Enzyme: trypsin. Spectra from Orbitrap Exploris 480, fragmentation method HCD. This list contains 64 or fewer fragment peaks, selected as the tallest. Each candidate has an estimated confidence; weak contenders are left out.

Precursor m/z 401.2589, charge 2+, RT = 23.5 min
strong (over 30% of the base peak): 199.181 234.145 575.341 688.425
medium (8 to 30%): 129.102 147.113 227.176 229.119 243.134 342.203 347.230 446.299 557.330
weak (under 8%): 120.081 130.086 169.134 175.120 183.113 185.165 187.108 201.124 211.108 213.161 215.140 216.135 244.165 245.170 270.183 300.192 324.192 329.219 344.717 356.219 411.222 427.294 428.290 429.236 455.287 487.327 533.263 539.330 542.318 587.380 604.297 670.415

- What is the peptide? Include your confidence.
  #1 LLEVLSK (99%)

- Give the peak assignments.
  y1-H2O at 129.102 | y1-NH3 at 130.086 | y1 at 147.113 | int(LS-H2O) at 183.113 | int(VL-CO) at 185.165 | a2 at 199.181 | int(LS) at 201.124 | int(EV-H2O) at 211.108 | int(VL) at 213.161 | y4-NH3²⁺ at 215.140 | y2-H2O at 216.135 | b2 at 227.176 | int(EV) at 229.119 | y2 at 234.145 | int(LE) at 243.134 | int(VLS) at 300.192 | int(LEV-H2O) at 324.192 | y3-H2O at 329.219 | int(LEV) at 342.203 | y6²⁺ at 344.717 | y3 at 347.230 | b3 at 356.219 | a4 at 427.294 | y4-H2O at 428.290 | int(EVLS) at 429.236 | y4 at 446.299 | b4 at 455.287 | y5-H2O at 557.330 | y5 at 575.341 | y6-H2O at 670.415 | y6 at 688.425

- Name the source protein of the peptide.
  Walker type ATPase (MMP0593, Q6LZN1, Methanococcus maripaludis), residues 100 to 106.

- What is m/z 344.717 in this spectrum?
  The ion observed at m/z 344.717 is y6²⁺. It represents the last 6 residues (LEVLSK), charge 2+.

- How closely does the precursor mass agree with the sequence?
  Error +3.1 ppm vs. calculated m/z 401.2577.